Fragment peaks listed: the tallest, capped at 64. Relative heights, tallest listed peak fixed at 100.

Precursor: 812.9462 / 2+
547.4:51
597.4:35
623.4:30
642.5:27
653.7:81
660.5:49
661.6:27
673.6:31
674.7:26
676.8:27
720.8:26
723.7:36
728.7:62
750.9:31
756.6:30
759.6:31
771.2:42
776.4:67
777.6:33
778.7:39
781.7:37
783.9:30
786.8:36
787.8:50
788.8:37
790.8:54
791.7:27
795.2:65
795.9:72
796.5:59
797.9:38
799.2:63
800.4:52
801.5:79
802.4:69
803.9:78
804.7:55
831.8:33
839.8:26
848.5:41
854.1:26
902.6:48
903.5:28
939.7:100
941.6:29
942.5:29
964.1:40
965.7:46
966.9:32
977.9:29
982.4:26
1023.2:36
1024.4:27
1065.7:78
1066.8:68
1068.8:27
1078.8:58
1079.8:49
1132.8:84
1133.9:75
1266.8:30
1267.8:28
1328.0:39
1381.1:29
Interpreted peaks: 547.4 [y5] | 660.5 [y6 +L] | 902.6 [y8 +EL] | 1065.7 [y9 +Y] | 1328.0 [y11 +YV] | 723.7 [b6] | 965.7 [b8 +EL] | 1078.8 [b9 +L] | 642.5 [y6-H2O] | 756.6 [y7-NH3] | 803.9 [parent-H2O++] | 661.6 [y6 M+1] | 903.5 [y8 M+1] | 966.9 [b8 M+1] | 1079.8 [b9 M+1]
First choice: VVVYVYELLDGEVK (confidence 90%)
Modifications: none
Molecular formula: C77H121N15O23
Bonds covered: 5 of 13
Protein match: Vacuolar protein sorting-associated protein 29 (SELMODRAFT_270833, D8RGA4)
Taxon: Selaginella moellendorffii
Observed mass: 1623.878 Da
Residues whose order the peaks leave open: Y4-V5, E7-L8, D10-K14

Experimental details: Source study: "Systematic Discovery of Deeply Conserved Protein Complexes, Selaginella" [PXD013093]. The biological material was derived from Selaginella moellendorffii. Experimental condition: run type: fraction series; material: green tissue; extract: native protein extract, size exclusion chromatography; fraction: SEC fraction 05. Cleavage enzyme: trypsin. Instrument | Orbitrap Fusion Lumos. Fragment m/z values are accurate only to about 0.5.